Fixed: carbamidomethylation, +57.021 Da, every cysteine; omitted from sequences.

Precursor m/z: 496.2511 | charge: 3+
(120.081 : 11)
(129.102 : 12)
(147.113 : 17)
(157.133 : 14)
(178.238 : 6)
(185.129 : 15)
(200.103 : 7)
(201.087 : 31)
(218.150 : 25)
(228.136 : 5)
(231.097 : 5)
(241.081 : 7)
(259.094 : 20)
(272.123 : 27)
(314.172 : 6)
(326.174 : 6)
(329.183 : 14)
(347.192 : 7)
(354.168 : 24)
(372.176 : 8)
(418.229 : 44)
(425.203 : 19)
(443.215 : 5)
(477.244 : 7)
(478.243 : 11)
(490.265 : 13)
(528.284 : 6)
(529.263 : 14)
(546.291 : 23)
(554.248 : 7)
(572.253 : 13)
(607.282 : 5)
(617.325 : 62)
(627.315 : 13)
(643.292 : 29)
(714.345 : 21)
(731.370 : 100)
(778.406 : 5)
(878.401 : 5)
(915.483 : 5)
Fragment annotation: y7 at 731.37, y6 at 617.33, y4 at 418.23, int AE at 201.09, b6 at 643.29, int AEA at 272.12, y2 at 218.15, b3-H2O at 354.17, y5 at 546.29, y7-NH3 at 714.35, b2 at 259.09, b4-H2O at 425.20, y1 at 147.11, int LA at 185.13, y5-NH3 at 529.26, int LA-CO at 157.13, y3-H2O at 329.18, b5 at 572.25, y1-H2O at 129.10, b3 at 372.18, b5-H2O at 554.25, b2-H2O at 241.08, int AQ at 200.10, y3 at 347.19, int ELA at 314.17, a2 at 231.10, y9 at 915.48, int LN at 228.14, b4 at 443.22
Putative peptide: EELAEALNAQAEAK
Probability: 0.99
Chemical formula: C62H103N17O25
Calculated mass: 1485.7311 Da
Intensity explained: 87%
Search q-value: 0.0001
Protein: A-kinase anchor protein 1, mitochondrial (LOC113506974, A0A7E5WYR7)
Organism: Trichoplusia ni
Residues the ladder does not order: none

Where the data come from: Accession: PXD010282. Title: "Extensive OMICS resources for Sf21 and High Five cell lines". Species in the dataset: Spodoptera frugiperda and Trichoplusia ni. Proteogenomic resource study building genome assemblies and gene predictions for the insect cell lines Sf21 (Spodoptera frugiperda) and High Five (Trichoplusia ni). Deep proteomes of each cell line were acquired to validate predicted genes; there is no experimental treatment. Recorded for this sample: strain: High Five; material: cells; extract: tryptic peptides, high pH reversed-phase prefractionated; method: MaxQuant Andromeda peak list, HCD FTMS. Cleaved with trypsin. Peaks come from MaxQuant's processed lists, in which most multiply charged fragments are given as 1+.